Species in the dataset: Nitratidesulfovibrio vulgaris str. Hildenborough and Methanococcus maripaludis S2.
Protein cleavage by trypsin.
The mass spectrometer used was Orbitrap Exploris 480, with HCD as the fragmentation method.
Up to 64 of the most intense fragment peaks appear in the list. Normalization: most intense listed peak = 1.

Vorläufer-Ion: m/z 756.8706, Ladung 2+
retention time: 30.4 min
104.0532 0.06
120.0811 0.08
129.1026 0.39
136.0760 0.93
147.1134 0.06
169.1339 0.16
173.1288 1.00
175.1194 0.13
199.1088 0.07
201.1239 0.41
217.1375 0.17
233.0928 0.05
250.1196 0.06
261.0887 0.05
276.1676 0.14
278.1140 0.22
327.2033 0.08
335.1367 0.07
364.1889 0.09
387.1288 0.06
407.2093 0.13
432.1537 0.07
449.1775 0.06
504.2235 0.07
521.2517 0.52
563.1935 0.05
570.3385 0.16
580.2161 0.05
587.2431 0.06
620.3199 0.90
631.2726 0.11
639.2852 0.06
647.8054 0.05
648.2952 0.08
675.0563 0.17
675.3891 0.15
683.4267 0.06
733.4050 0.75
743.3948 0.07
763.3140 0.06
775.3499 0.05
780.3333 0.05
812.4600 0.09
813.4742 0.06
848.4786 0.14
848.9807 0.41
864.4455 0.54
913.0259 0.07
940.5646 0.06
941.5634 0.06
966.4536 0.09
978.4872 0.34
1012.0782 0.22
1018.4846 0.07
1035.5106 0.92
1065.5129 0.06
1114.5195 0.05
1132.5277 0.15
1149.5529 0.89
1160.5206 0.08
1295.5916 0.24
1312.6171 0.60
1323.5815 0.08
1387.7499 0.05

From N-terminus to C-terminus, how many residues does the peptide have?
13 residues.

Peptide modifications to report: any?
The answer is no.

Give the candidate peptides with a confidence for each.
- SIYNGNMIVNMTR	99%

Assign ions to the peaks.
173.1288 = a2, 136.0760 = imm. Y, 1035.5106 = y9, 620.3199 = y5, 1149.5529 = y10, 733.4050 = y6, 1312.6171 = y11, 864.4455 = y7, 521.2517 = y4, 201.1239 = b2, 978.4872 = y8, 1295.5916 = y11-NH3, 278.1140 = int(YN), 1132.5277 = y10-NH3, 276.1676 = y2, 407.2093 = y3, 175.1194 = y1, 364.1889 = b3, 327.2033 = int(IVN), 648.2952 = y11-NH3++, 335.1367 = int(YNG), 1018.4846 = y9-NH3, 504.2235 = y4-NH3, 104.0532 = imm. M, 250.1196 = int(YN-CO), 763.3140 = b7-NH3, 449.1775 = int(YNGN), 647.8054 = y11-H2O++, 780.3333 = b7

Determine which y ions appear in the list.
y1, y2, y3, y4, y5, y6, y7, y8, y9, y10 and y11.